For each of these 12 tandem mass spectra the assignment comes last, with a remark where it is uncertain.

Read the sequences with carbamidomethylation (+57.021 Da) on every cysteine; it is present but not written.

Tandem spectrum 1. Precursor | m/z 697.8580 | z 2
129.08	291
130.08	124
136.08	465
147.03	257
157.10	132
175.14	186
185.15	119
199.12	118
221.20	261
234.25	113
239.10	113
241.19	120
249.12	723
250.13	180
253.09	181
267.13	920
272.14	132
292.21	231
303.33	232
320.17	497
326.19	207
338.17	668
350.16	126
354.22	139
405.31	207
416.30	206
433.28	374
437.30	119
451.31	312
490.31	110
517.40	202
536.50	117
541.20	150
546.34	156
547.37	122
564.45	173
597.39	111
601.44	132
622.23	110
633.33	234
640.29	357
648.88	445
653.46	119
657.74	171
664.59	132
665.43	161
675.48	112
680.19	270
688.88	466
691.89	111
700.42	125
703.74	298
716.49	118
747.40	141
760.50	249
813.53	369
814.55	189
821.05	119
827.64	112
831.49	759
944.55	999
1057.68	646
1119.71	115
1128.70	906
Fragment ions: 129.08 y1-H2O | 239.10 a2 | 249.12 b2-H2O | 267.13 b2 | 303.33 y3 | 320.17 b3-H2O | 338.17 b3 | 416.30 y4 or y7(2+) | 433.28 b4-H2O | 451.31 b4 | 517.40 y5 | 546.34 b5-H2O | 564.45 b5 | 688.88 parent-H2O(2+) | 760.50 y6 | 831.49 y7 | 944.55 y8 | 1057.68 y9 | 1128.70 y10
Rank 1: EHALLAY(+79.97)TLGVK 0.99
Modifications: phosphorylation on Y7
Elemental formula: C61H100N15O20P

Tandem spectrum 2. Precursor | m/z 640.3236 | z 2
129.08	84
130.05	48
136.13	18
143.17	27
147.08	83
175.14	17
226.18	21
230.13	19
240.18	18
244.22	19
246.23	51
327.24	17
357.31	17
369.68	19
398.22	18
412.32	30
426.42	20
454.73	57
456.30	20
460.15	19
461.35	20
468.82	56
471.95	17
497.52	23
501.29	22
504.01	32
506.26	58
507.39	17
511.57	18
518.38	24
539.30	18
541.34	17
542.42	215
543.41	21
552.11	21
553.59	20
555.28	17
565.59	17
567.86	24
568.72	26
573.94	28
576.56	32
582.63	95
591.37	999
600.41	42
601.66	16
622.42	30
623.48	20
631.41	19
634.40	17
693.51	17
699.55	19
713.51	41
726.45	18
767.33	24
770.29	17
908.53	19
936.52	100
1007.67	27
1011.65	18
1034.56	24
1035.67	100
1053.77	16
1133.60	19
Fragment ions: 129.08 y1-H2O | 143.17 a2 | 147.08 y1 | 240.18 b3-H3PO4 | 246.23 y2 | 412.32 b8-H3PO4(2+) | 456.30 y4 | 468.82 b9-H3PO4(2+) | 506.26 y9-H3PO4(2+) | 591.37 parent-H3PO4(2+) | 726.45 b7-H3PO4 | 936.52 b9-H3PO4 | 1011.65 y9-H3PO4 | 1034.56 b9 | 1035.67 b10-H3PO4
Rank 1: GIS(+79.97)QDRSPLVK 0.90; else GISQDRS(+79.97)PLVK 0.05
Modifications: phosphorylation on S3
Elemental formula: C51H91N16O20P

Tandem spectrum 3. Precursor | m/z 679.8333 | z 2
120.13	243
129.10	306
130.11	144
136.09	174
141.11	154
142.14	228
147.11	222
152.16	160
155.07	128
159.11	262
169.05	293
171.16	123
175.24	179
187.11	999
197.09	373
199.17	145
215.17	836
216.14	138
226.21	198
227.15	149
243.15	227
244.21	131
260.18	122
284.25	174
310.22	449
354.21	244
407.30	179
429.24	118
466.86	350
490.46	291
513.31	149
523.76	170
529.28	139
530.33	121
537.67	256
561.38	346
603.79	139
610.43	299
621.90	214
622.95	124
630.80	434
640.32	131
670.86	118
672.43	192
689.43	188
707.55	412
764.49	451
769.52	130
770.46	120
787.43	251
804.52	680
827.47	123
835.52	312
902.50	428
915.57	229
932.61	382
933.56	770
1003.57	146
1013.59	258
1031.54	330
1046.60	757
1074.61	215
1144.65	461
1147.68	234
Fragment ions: 120.13 Imm-F | 129.10 y1-H2O | 147.11 y1 | 187.11 a2 | 215.17 b2 | 260.18 y2 | 310.22 b3-H2O | 407.30 y3 | 490.46 y4-H3PO4 | 561.38 y5-H3PO4 | 630.80 parent-H3PO4(2+) | 670.86 parent-H2O(2+) | 672.43 a6 | 689.43 y6-H3PO4 | 787.43 y6 | 804.52 y7-H3PO4 | 902.50 y7 | 933.56 y8-H3PO4 | 1031.54 y8 | 1046.60 y9-H3PO4 | 1144.65 y9 | 1147.68 y10-H3PO4
Rank 1: LTLEDQAT(+79.97)FIK 0.99
Modifications: phosphorylation on T8
Elemental formula: C58H96N13O22P

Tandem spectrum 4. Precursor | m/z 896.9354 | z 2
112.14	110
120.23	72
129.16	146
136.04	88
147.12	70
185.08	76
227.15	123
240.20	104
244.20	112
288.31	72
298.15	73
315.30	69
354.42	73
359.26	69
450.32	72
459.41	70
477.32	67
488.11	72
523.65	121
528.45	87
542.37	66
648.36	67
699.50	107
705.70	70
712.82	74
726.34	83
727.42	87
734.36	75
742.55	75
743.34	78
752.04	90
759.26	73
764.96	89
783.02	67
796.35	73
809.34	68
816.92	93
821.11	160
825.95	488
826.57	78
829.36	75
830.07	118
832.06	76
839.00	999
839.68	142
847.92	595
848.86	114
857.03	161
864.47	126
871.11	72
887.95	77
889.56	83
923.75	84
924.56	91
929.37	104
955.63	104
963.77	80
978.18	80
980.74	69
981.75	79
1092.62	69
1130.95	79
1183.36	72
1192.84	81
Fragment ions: 120.23 Imm-F | 129.16 y1-H2O | 147.12 y1 | 227.15 b2-NH3 | 244.20 b2 | 315.30 y3-H2O | 450.32 b9-H3PO4(2+) | 488.11 b4 | 726.34 y14-H3PO4(2+) | 742.55 b7-NH3 | 759.26 b7 | 796.35 y7 | 847.92 parent-H3PO4(2+) | 887.95 parent-H2O(2+)
Rank 1: SRPFTVAAS(+79.97)FQSTSVK 0.50; else SRPFTVAASFQSTS(+79.97)VK 0.15; else SRPFTVAASFQST(+79.97)SVK 0.10; else SRPFT(+79.97)VAASFQSTSVK 0.10

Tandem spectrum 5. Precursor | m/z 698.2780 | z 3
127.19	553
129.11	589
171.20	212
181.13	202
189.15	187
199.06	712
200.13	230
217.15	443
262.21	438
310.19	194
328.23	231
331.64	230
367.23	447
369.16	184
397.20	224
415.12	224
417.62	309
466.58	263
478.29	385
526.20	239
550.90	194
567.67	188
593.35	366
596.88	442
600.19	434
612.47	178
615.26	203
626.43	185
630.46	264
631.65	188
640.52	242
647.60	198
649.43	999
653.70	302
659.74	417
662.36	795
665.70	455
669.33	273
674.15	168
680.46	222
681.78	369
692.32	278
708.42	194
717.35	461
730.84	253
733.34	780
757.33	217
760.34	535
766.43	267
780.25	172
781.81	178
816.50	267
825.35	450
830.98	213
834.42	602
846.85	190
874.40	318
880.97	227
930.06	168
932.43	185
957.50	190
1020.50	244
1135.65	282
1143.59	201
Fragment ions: 189.15 a2 | 217.15 b2 | 262.21 y2 | 328.23 b3-H2O | 367.23 y7-H3PO4(2+) | 415.12 b4-H2O | 478.29 y4 | 550.90 y10-H2O(2+) or y16-H3PO4(3+) | 593.35 y5 | 615.26 b6-H2O | 626.43 y17(3+) | 662.36 y6-H3PO4 | 665.70 parent-H3PO4(3+) | 692.32 parent-H2O(3+) | 717.35 y14-H3PO4(2+) | 730.84 y13(2+) | 733.34 y7-H3PO4 | 757.33 y14-H2O(2+) | 760.34 y6 | 766.43 y14(2+) | 830.98 y15(2+) | 834.42 y8-H3PO4 | 874.40 y16(2+) | 930.06 y17-H2O(2+) | 932.43 y8 | 957.50 b9-H2O | 1020.50 y10-H3PO4 | 1143.59 b11-H2O
Rank 1: ESESEAKVDGETAS(+79.97)DSESR 0.98
Modifications: phosphorylation on S14
Elemental formula: C77H126N23O43P

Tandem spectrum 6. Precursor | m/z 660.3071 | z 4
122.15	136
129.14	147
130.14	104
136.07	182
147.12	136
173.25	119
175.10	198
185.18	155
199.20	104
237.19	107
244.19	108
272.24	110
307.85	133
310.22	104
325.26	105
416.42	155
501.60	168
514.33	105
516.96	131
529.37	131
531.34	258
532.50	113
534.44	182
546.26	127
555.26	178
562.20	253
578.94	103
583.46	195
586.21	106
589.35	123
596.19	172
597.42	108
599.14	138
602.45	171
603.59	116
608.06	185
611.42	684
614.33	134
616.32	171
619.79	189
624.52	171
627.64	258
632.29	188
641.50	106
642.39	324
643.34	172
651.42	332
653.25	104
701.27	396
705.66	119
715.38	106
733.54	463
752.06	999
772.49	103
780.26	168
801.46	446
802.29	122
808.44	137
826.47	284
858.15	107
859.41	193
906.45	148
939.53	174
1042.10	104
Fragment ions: no assignments
Rank 1: no confident match

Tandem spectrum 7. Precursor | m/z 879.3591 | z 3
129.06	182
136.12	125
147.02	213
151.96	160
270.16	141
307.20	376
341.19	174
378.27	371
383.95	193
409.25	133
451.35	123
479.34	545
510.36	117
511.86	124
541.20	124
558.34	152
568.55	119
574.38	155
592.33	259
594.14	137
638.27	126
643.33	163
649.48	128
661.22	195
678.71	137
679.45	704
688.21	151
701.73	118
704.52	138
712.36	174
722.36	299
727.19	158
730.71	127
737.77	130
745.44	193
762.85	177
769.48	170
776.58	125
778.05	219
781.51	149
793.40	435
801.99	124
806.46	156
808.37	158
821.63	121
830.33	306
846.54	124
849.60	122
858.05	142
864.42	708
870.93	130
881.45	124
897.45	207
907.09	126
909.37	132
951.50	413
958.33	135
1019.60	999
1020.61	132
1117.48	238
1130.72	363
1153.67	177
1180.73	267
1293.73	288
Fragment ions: 136.12 Imm-Y | 147.02 y1 | 307.20 y2 | 378.27 y3 | 479.34 y4 | 510.36 y10-H3PO4(2+) | 574.38 y11-H3PO4(2+) or y5-H2O | 592.33 y5 | 679.45 y6 | 722.36 b7 | 793.40 b8 | 864.42 b9 | 951.50 b10 | 1019.60 y10-H3PO4 | 1020.61 y10-H3PO4 iso1 | 1117.48 y10 | 1153.67 b12 or y21(2+)
Rank 1: KGGSYTQAASSDS(+79.97)AQGS(+79.97)DVSLTACK 0.50; else KGGSYTQAASS(+79.97)DSAQGS(+79.97)DVSLTACK 0.35; else KGGSYTQAAS(+79.97)SDSAQGS(+79.97)DVSLTACK 0.10

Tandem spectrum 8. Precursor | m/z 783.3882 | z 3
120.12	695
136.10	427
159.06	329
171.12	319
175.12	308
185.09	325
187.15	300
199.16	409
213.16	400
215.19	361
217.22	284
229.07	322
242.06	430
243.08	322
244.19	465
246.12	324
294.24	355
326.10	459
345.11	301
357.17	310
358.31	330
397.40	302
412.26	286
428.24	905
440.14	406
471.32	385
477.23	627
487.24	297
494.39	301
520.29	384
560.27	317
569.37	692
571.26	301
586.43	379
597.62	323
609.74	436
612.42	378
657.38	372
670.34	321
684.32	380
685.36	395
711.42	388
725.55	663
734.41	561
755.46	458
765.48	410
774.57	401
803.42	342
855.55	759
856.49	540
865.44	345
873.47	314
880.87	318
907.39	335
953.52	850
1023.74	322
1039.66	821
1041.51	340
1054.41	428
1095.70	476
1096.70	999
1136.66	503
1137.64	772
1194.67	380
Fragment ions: 175.12 y1 | 586.43 y6-H3PO4 | 612.42 b6 | 684.32 y6 | 725.55 b7 | 755.46 y7 | 855.55 y9-H3PO4 | 856.49 y8 | 953.52 y9 | 1039.66 y11-H3PO4 | 1041.51 b11 | 1095.70 y22(2+) | 1137.64 y11 | 1194.67 y12
Rank 1: TGQPDLLGTGTLGPSPTATGT(+79.97)LGR 0.65; else TGQPDLLGTGTLGPSPTAT(+79.97)GTLGR 0.30

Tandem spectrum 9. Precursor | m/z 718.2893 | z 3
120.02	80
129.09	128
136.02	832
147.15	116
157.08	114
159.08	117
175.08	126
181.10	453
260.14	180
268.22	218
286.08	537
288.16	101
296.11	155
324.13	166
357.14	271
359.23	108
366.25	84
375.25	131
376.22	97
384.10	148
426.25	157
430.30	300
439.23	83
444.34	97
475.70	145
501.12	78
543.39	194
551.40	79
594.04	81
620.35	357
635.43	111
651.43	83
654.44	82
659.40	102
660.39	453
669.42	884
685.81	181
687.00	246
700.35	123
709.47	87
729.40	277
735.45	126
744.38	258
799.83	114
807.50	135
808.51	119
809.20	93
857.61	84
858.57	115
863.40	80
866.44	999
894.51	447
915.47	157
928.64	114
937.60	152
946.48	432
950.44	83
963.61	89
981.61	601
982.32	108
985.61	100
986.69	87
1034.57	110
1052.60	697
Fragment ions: 136.02 Imm-Y | 157.08 y1-H2O | 159.08 Imm-W | 175.08 y1 | 288.16 y2 | 296.11 a2 | 324.13 b2 | 359.23 y3 | 430.30 y4 | 439.23 b3 | 543.39 y5 | 551.40 y9(2+) | 685.81 parent-H3PO4(3+) | 687.00 y12-H3PO4(2+) | 729.40 y6 | 744.38 y13-H3PO4(2+) | 858.57 y7 | 866.44 y15-H3PO4(2+) | 915.47 y15(2+) | 946.48 y16-H3PO4(2+)
Rank 1: YCDEDSDS(+79.97)DKEWIAALR 0.50; else YCDEDS(+79.97)DSDKEWIAALR 0.50

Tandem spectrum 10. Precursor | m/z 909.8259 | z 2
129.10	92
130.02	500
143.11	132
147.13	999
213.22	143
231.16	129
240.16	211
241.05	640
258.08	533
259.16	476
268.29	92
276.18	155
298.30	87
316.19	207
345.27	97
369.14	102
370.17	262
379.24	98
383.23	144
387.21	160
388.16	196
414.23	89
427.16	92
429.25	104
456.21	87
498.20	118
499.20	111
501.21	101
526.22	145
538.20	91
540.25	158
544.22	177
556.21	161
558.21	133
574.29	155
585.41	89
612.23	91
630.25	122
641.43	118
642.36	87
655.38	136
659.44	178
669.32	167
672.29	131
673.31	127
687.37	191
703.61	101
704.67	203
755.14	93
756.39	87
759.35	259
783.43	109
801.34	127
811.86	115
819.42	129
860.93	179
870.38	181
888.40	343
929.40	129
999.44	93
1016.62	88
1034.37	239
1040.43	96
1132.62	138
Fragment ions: 129.10 y1-H2O | 147.13 y1 | 231.16 a2 | 241.05 b2-H2O | 276.18 y2 | 370.17 b3-H2O | 387.21 y3-H2O | 388.16 b3 | 556.21 b5-H2O | 574.29 b5 | 659.44 a6 | 669.32 b6-H2O | 687.37 b6 | 819.42 y7-H3PO4 | 860.93 parent-H3PO4(2+) | 1034.37 y9-H3PO4
Rank 1: EEEEGISQESS(+79.97)EEEQ 0.35; else EEEEGISQES(+79.97)SEEEQ 0.35; else EEEEGIS(+79.97)QESSEEEQ 0.25

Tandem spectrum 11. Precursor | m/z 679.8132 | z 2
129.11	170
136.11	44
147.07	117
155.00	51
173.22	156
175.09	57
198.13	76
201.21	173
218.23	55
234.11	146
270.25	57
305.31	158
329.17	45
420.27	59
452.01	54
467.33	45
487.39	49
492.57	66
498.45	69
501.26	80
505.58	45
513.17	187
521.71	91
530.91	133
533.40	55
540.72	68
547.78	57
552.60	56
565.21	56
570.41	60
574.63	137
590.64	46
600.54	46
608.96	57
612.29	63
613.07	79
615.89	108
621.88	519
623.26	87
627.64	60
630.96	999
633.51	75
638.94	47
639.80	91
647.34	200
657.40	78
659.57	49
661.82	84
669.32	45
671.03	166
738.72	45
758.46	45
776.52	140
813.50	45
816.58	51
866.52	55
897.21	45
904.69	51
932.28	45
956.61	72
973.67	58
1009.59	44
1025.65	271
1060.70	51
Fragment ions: 129.11 y1-H2O | 147.07 y1 | 173.22 a2 | 201.21 b2 | 234.11 y2 | 270.25 b3-H2O | 305.31 y3 | 420.27 y4 | 530.91 y10-H3PO4(2+) | 533.40 y5 | 565.21 b5-H2O | 574.63 y11-H3PO4(2+) | 623.26 y11(2+) | 630.96 parent-H3PO4(2+) | 647.34 y6 | 671.03 parent-H2O(2+) | 758.46 y7-H2O | 776.52 y7 | 956.61 b9-H3PO4 | 973.67 y9-H3PO4 | 1060.70 y10-H3PO4
Rank 1: LSSS(+79.97)KENLDASK 0.65; else LSS(+79.97)SKENLDASK 0.30

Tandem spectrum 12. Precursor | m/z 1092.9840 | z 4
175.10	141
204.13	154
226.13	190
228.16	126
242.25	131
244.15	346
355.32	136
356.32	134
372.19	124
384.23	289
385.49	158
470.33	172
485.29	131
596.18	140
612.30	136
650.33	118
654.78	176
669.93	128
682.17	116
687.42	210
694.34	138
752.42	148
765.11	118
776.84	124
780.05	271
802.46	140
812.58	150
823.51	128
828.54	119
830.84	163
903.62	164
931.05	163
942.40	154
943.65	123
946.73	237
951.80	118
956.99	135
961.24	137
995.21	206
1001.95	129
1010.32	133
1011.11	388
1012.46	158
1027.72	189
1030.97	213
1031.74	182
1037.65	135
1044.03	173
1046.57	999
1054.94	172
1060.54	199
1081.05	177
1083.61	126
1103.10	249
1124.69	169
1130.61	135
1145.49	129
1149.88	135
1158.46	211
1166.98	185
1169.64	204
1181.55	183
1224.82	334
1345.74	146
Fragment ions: 175.10 y1 | 226.13 b2-H2O | 244.15 b2 | 384.23 b4-H3PO4 or y3-NH3 | 485.29 y4-NH3 | 687.42 y6 | 694.34 b6 | 776.84 b14(2+) | 802.46 y7 | 903.62 y8 | 946.73 y17(2+) | 1011.11 y18(2+) | 1046.57 y19(2+) | 1103.10 y20(2+) | 1130.61 b20-H2O(2+) | 1149.88 y30(3+) | 1181.55 b11 | 1224.82 y22(2+)
Rank 1: SRS(+79.97)APDGGDEENQEQLQDQIAEGSSIEEEEKTDNATLLR 0.65; else S(+79.97)RSAPDGGDEENQEQLQDQIAEGSSIEEEEKTDNATLLR 0.30

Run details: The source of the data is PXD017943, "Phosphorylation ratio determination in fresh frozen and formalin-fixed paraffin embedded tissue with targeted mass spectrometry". The material is from Homo sapiens. The study tests whether targeted parallel reaction monitoring (PRM) can determine phosphorylation ratios of selected phosphosites (AHNAK, CAMK2D, EIF4B, EGFR) in formalin-fixed paraffin-embedded (FFPE) tissue as well as in fresh frozen (FF) tissue. Normal brain and glioblastoma tissues were processed in parallel as FF and FFPE, with stable isotope labelled peptide spikes and repeated processing and injections to assess reproducibility. The instrument in this experiment was Orbitrap Fusion Lumos. Fragment tolerance: 0.5 m/z.